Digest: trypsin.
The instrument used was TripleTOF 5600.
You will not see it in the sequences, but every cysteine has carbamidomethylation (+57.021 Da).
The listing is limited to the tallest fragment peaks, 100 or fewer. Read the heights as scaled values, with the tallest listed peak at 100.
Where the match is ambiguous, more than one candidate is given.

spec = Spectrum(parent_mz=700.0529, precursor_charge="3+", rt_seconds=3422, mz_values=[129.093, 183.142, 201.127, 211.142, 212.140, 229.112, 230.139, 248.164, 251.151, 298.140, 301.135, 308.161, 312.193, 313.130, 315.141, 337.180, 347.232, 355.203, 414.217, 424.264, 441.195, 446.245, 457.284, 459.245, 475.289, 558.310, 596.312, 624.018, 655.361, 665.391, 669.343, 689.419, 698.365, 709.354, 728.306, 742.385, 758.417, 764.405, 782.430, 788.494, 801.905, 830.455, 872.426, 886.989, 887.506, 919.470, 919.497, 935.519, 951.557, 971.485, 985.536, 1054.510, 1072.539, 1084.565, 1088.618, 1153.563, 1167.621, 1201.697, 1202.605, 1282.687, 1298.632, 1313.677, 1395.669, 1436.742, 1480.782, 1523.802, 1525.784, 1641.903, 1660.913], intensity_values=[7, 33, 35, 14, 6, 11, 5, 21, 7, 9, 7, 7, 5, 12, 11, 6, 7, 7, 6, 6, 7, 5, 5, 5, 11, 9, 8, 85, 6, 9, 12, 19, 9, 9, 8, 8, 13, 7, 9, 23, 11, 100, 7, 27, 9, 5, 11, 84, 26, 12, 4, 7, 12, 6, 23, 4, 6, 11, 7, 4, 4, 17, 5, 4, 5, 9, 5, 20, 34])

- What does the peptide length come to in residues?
  Its length is 18 residues.

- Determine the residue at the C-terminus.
  K = lysine.

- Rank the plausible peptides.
  EVPIGSWQLHYVTLQVTK
Match confidence: secure, 99%

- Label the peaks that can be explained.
  830.46 is y14(2+) | 624.02 is y16(3+) | 935.52 is y16(2+) | 201.13 is a2 | 886.99 is y15(2+) | 951.56 is y8 | 1088.62 is y9 | 788.49 is y7 | 248.16 is y2 | 1641.90 is y14-H2O | 689.42 is y6 | 758.42 is y12(2+) | 669.34 is PIGSWQ internal | 475.29 is y4 | 1201.70 is y10 | 665.39 is y11(2+) | 251.15 is LH internal | 347.23 is y3 | 308.16 is b3-H2O | 414.22 is LHY internal | 457.28 is y4-H2O